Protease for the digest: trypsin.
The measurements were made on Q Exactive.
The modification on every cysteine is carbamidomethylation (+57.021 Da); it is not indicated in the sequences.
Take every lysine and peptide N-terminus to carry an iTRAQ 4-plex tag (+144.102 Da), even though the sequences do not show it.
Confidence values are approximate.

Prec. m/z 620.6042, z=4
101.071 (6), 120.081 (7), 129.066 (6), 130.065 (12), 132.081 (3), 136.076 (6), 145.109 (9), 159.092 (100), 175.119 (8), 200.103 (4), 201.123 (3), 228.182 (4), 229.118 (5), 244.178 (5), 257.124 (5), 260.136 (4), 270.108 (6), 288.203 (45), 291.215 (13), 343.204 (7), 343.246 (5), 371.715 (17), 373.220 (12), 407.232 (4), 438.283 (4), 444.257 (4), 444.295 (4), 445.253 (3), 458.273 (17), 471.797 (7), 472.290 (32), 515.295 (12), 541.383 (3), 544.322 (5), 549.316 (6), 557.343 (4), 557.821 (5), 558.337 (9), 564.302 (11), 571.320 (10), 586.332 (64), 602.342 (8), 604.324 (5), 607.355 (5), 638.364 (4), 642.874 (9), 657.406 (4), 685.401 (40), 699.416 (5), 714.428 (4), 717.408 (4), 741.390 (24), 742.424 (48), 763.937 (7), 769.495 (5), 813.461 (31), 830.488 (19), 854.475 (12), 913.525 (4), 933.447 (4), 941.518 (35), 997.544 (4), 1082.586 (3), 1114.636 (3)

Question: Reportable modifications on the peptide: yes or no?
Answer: No.

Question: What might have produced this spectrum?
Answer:
  DIVPGDIVEIAVGDKVPADIR	secure, 99%

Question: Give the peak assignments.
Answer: 288.203 [y_2], 472.290 [b_3], 741.390 [b_6], 373.220 [b_2], 854.475 [b_7], 571.320 [y_5], 642.874 [y_11²⁺], 145.109 [whole tag], 175.119 [y_1], 763.937 [y_13²⁺], 471.797 [y_7²⁺], 270.108 [int PGD], 699.416 [y_12²⁺], 607.355 [y_10²⁺], 557.821 [y_9²⁺], 544.322 [int VGDK], 444.295 [a_3], 260.136 [b_1], 1082.586 [b_9], 1114.636 [y_9], 445.253 [int GDK]